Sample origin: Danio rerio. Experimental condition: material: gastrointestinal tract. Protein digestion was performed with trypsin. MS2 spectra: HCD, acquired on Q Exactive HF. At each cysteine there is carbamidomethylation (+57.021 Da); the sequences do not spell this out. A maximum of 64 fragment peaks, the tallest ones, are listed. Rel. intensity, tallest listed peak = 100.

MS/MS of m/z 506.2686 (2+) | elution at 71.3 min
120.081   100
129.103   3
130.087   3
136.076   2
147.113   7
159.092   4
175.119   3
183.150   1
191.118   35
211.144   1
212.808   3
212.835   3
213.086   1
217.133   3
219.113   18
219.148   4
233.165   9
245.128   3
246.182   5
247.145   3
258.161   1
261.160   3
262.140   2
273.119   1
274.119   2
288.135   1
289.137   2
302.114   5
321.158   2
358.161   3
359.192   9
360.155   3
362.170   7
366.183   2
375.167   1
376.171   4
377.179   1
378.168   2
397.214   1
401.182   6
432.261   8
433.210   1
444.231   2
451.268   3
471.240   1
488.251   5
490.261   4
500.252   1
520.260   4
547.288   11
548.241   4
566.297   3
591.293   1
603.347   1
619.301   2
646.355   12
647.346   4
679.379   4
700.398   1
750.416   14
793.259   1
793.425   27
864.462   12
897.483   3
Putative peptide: FAFVDWVK (very high)
PTMs: none
Molecular formula: C52H70N10O11
Precursor error: +0.1 ppm
Intensity explained: 69%
Bond coverage: 7 of 7
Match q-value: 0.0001
Protein match: Regucalcin (rgn, Q6TLF6)
Position in protein: 77-84
Precursor neutral mass: 1010.523 Da
Residues whose order the peaks leave open: none
Peak assignments:
- 120.081: Imm-F
- 129.103: y1-18
- 130.087: y1-17
- 147.113: y1
- 159.092: Imm-W
- 191.118: a2
- 219.113: b2
- 219.148: int. FV-28
- 246.182: y2
- 247.145: int. FV
- 274.119: int. DW-28
- 302.114: int. DW
- 362.170: int. FVD
- 366.183: b3
- 397.214: y6^2
- 401.182: int. VDW
- 432.261: y3
- 433.210: int. AFVD
- 500.252: int. VDWV
- 547.288: y4
- 646.355: y5
- 793.425: y6
- 864.462: y7